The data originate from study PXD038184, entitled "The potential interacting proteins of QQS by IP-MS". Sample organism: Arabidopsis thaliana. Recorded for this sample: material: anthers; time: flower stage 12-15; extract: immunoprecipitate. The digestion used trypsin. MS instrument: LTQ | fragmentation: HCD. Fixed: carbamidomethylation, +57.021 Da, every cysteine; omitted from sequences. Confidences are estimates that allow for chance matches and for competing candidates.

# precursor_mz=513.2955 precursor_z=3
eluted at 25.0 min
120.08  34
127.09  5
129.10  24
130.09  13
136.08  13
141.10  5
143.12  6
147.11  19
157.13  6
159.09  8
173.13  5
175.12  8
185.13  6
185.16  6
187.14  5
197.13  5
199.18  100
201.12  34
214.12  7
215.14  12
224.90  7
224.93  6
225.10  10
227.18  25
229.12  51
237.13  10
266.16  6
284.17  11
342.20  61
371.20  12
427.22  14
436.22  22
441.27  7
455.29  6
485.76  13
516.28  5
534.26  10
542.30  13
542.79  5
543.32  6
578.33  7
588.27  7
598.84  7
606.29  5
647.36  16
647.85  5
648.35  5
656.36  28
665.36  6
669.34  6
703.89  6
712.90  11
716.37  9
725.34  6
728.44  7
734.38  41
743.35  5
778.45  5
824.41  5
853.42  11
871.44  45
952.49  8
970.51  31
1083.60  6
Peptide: LLDLIVHSLYSHK
Est. probability: 99%
Formula: C72H116N18O19; Calculated mass: 1536.8664 Da; Precursor mass error: -1.1 ppm; Intensity explained: 78%; Bonds covered: 12 of 12; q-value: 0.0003; Neutral mass: 1536.865 Da; Order not fixed by the main ion series: none
Ion assignments: 147.11: y1, 284.17: y2, 371.20: y3, 534.26: y4, 647.36: y5, 734.38: y6, 871.44: y7, 436.22: y7^2, 970.51: y8, 485.76: y8^2, 1083.60: y9, 542.30: y9^2, 598.84: y10^2, 656.36: y11^2, 712.90: y12^2, 227.18: b2, 342.20: b3, 455.29: b4, 129.10: y1-18, 130.09: y1-17, 266.16: y2-18, 716.37: y6-18, 853.42: y7-18, 427.22: y7-18^2, 952.49: y8-18, 647.85: y11-17^2, 703.89: y12-18^2, 199.18: a2, 173.13: int SL-28, 201.12: int SL, 225.10: int HS, 229.12: int LD, 237.13: int VH, 441.27: int DLIV, 136.08: imm Y, 648.35: y11-17^2 13C